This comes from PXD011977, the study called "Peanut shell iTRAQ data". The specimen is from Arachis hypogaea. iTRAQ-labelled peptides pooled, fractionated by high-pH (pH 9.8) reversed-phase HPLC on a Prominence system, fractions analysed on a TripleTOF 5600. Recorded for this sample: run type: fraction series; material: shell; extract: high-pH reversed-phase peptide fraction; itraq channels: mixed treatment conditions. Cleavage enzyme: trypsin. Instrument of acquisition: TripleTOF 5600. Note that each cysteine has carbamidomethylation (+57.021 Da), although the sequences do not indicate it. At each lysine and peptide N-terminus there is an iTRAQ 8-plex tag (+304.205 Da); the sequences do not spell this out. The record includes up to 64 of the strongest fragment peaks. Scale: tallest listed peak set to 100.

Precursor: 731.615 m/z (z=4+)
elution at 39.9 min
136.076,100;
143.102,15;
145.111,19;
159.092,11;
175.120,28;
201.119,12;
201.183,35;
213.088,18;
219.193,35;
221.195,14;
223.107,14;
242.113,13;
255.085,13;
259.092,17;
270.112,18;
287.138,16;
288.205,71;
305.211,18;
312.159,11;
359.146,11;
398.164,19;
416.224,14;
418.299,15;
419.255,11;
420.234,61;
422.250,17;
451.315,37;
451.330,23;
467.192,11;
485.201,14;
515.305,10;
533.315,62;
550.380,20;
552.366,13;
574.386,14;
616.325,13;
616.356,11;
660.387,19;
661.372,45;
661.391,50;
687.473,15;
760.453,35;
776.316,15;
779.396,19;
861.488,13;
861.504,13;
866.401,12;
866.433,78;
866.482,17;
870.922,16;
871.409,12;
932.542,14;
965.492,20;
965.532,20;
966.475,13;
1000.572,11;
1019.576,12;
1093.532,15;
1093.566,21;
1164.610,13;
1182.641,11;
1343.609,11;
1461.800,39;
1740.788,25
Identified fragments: 175.120 (y1); 288.205 (y2); 779.396 (y6); 866.433 (y7); 965.492 (y8); 1093.566 (y9); 1740.788 (y15); 870.922 (y15^2); 420.234 (b1); 533.315 (b2); 661.391 (b3); 760.453 (b4); 861.504 (b5); 932.542 (b6); 1019.576 (b7); 1182.641 (b8); 515.305 (b2-H2O); 1164.610 (b8-H2O); 213.088 (internal PD); 270.112 (internal PDG); 485.201 (internal PDGQS); 136.076 (Y immonium)
Possible peptides:
- N(+0.98)LQVTASYPDGQSYQVSYNVDLR via the M+1 peak - favoured
- N(+0.98)LQVTASYPDGQ(+0.98)SYQVSYNVDLR - outside chance